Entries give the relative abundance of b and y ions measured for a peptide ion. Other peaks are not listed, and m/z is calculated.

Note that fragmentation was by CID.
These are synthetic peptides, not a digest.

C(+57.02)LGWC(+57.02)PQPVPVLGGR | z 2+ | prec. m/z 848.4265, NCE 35
1521.734	2 [b(14)]
1464.713	2 [b(13)]
1422.731	5 [y(13)]
1407.691	9 [b(12)]
1365.710	3 [y(12)]
1294.607	7 [b(11)]
1179.630	42 [y(11)]
1098.486	42 [b(9)]
1019.600	100 [y(10)]
922.547	2 [y(9)]
902.365	16 [b(7)]
794.488	40 [y(8)]
774.306	2 [b(6)]
768.411	2 [y(14)++]
711.869	6 [y(13)++]
697.436	2 [y(7)]
683.358	2 [y(12)++]
677.253	30 [b(5)]
598.367	65 [y(6)]
590.319	9 [y(11)++]
517.223	10 [b(4)]
510.303	2 [y(10)++]
501.314	1 [y(5)]
402.246	6 [y(4)]
331.143	9 [b(3)]
289.162	5 [y(3)]
274.122	3 [b(2)]

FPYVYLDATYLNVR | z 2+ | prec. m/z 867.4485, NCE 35
1559.778	2 [b(13)]
1489.769	13 [y(12)]
1460.710	2 [b(12)]
1346.667	2 [b(11)]
1326.705	25 [y(11)]
1233.583	3 [b(10)]
1227.637	100 [y(10)]
1070.519	3 [b(9)]
1064.573	62 [y(9)]
969.472	6 [b(8)]
951.489	81 [y(8)]
898.435	19 [b(7)]
836.462	45 [y(7)]
793.914	15 [y(13)++]
783.408	21 [b(6)]
765.425	37 [y(6)]
745.388	3 [y(12)++]
670.324	15 [b(5)]
664.378	28 [y(5)]
614.322	2 [y(10)++]
507.260	20 [b(4)]
501.314	16 [y(4)]
408.192	14 [b(3)]
388.230	9 [y(3)]
274.187	2 [y(2)]

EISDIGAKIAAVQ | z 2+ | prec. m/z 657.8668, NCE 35
1168.657	79 [b(12)]
1072.600	22 [y(11)]
1069.589	38 [b(11)]
998.552	43 [b(10)]
985.568	6 [y(10)]
927.515	20 [b(9)]
870.541	7 [y(9)]
814.430	10 [b(8)]
757.457	100 [y(8)]
700.435	15 [y(7)]
686.336	16 [b(7)]
629.398	62 [y(6)]
615.298	13 [b(6)]
593.346	26 [y(12)++]
584.832	51 [b(12)++]
558.277	39 [b(5)]
536.803	13 [y(11)++]
535.298	11 [b(11)++]
501.303	13 [y(5)]
499.779	6 [b(10)++]
493.287	10 [y(10)++]
464.261	2 [b(9)++]
445.193	15 [b(4)]
435.774	2 [y(9)++]
407.719	1 [b(8)++]
388.219	10 [y(4)]
379.232	2 [y(8)++]
330.166	2 [b(3)]
317.182	13 [y(3)]
246.145	19 [y(2)]
243.134	5 [b(2)]

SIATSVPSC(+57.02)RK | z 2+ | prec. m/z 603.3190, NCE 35
1059.525	1 [b(10)]
1005.515	9 [y(9)]
934.477	10 [y(8)]
833.430	22 [y(7)]
746.398	11 [y(6)]
647.329	100 [y(5)]
559.309	4 [b(6)]
550.277	3 [y(4)]
530.266	2 [b(10)++]
503.261	35 [y(9)++]
467.742	14 [y(8)++]
463.245	2 [y(3)]
460.240	3 [b(5)]
417.219	2 [y(7)++]
373.703	2 [y(6)++]
373.208	4 [b(4)]
324.168	2 [y(5)++]
272.160	3 [b(3)]
201.123	5 [b(2)]

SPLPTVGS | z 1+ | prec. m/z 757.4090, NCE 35
670.377	2 [y(7)]
652.366	14 [b(7)]
595.345	62 [b(6)]
573.324	23 [y(6)]
496.277	7 [b(5)]
460.240	100 [y(5)]
363.187	1 [y(4)]
298.176	8 [b(3)]
262.140	2 [y(3)]

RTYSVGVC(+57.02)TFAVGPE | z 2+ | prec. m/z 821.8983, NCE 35
1398.683	33 [b(13)]
1385.641	1 [y(13)]
1341.662	100 [b(12)]
1242.594	34 [b(11)]
1222.577	4 [y(12)]
1171.556	22 [b(10)]
1135.545	4 [y(11)]
1036.477	11 [y(10)]
1024.488	8 [b(9)]
979.455	4 [y(9)]
923.440	10 [b(8)]
880.387	21 [y(8)]
763.410	42 [b(7)]
748.372	39 [b(14)++]
720.356	10 [y(7)]
699.845	4 [b(13)++]
671.335	9 [b(12)++]
664.341	4 [b(6)]
621.800	8 [b(11)++]
619.309	6 [y(6)]
607.320	18 [b(5)]
586.282	10 [b(10)++]
512.748	1 [b(9)++]
508.251	4 [b(4)]
472.240	8 [y(5)]
421.219	3 [b(3)]
401.203	11 [y(4)]
302.135	26 [y(3)]
245.113	9 [y(2)]

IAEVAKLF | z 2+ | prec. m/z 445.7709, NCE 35
777.451	17 [y(7)]
725.456	25 [b(7)]
706.413	100 [y(6)]
612.372	7 [b(6)]
577.371	37 [y(5)]
484.277	7 [b(5)]
478.302	36 [y(4)]
413.239	18 [b(4)]
407.265	10 [y(3)]
389.229	4 [y(7)++]
363.231	2 [b(7)++]
353.710	9 [y(6)++]
314.171	21 [b(3)]
279.170	13 [y(2)]
185.128	44 [b(2)]
166.086	13 [y(1)]

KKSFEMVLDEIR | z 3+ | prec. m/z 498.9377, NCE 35
875.466	2 [y(7)]
850.449	12 [b(7)]
751.381	13 [b(6)]
744.425	15 [y(6)]
683.855	6 [y(11)++]
660.847	3 [b(11)++]
645.357	100 [y(5)]
620.340	10 [b(5)]
604.305	19 [b(10)++]
539.784	15 [b(9)++]
532.273	85 [y(4)]
491.298	2 [b(4)]
482.270	63 [b(8)++]
438.236	5 [y(7)++]
425.728	54 [b(7)++]
417.246	29 [y(3)]
376.194	12 [b(6)++]
372.716	9 [y(6)++]
344.229	3 [b(3)]
323.182	23 [y(5)++]
310.674	2 [b(5)++]
288.203	18 [y(2)]
266.640	2 [y(4)++]
175.119	3 [y(1)]

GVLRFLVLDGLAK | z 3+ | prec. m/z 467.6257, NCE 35
785.503	24 [b(7)]
715.435	42 [y(7)]
686.435	27 [b(6)]
672.424	13 [y(12)++]
627.882	8 [b(12)++]
622.890	73 [y(11)++]
616.366	97 [y(6)]
592.364	3 [b(11)++]
573.351	6 [b(5)]
566.348	13 [y(10)++]
535.821	3 [b(10)++]
507.311	13 [b(9)++]
503.282	43 [y(5)]
488.297	2 [y(9)++]
449.797	82 [b(8)++]
426.282	11 [b(4)]
414.763	6 [y(8)++]
393.255	100 [b(7)++]
388.255	15 [y(4)]
358.221	35 [y(7)++]
343.721	61 [b(6)++]
331.234	4 [y(3)]
308.687	29 [y(6)++]
287.179	3 [b(5)++]
270.181	1 [b(3)]
218.150	2 [y(2)]
213.645	2 [b(4)++]
157.097	5 [b(2)]
147.113	3 [y(1)]

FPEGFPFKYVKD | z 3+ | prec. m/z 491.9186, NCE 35
896.488	9 [y(7)]
822.382	6 [b(7)]
675.314	3 [b(6)]
670.856	6 [b(11)++]
663.840	100 [y(11)++]
652.366	6 [y(5)]
615.314	64 [y(10)++]
606.808	36 [b(10)++]
578.261	6 [b(5)]
557.274	6 [b(9)++]
550.792	24 [y(9)++]
524.271	12 [y(4)]
448.747	18 [y(7)++]
431.193	6 [b(4)]
374.171	6 [b(3)]
262.140	6 [y(2)]
245.128	12 [b(2)]

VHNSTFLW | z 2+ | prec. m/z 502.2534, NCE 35
799.410	100 [b(7)]
686.326	19 [b(6)]
539.257	4 [b(5)]
465.250	4 [y(3)]
452.719	2 [y(7)++]
438.210	1 [b(4)]
400.208	3 [b(7)++]
318.181	17 [y(2)]
205.097	45 [y(1)]